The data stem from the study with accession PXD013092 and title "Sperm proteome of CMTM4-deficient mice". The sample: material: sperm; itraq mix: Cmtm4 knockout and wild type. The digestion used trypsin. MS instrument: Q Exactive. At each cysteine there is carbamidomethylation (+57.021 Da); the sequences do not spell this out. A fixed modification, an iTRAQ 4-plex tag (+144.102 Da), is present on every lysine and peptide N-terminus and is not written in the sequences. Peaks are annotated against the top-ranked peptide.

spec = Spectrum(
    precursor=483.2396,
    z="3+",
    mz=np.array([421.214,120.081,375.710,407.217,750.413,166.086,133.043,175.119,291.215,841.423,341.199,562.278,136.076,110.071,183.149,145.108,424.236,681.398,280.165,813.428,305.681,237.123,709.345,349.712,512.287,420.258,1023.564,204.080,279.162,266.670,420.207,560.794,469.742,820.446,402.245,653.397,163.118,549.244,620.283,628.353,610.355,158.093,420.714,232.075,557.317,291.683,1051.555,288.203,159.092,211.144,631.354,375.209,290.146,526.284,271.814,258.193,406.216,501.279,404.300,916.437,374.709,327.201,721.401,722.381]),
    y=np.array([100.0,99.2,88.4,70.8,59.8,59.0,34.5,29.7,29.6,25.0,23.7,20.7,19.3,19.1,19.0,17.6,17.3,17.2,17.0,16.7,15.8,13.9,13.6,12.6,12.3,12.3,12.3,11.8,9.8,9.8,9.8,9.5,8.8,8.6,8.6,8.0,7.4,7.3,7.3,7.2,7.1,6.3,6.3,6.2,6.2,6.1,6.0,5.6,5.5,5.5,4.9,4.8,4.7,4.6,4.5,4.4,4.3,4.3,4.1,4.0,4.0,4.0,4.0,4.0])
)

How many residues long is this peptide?
Residue count: 11.

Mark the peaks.
110.071 -> immonium H | 120.081 -> immonium F | 133.043 -> immonium C(cam) | 145.108 -> whole tag | 166.086 -> y1 | 237.123 -> y2 | 305.681 -> b4(2+) | 341.199 -> b5(2+) | 420.258 -> b2-H2O | 421.214 -> b6(2+) | 469.742 -> b7(2+) | 526.284 -> b8(2+) | 610.355 -> b4 | 653.397 -> a5 | 681.398 -> b5 | 813.428 -> a6 | 841.423 -> b6 | 1023.564 -> a8 | 1051.555 -> b8

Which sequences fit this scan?
RHTAACPLCAF (prob. 0.99)

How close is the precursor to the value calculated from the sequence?
That is an error of -0.9 ppm, since the calculated m/z is 483.2400.

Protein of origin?
Acrosin-binding protein (Acrbp, Q3V140), residues 364 to 374.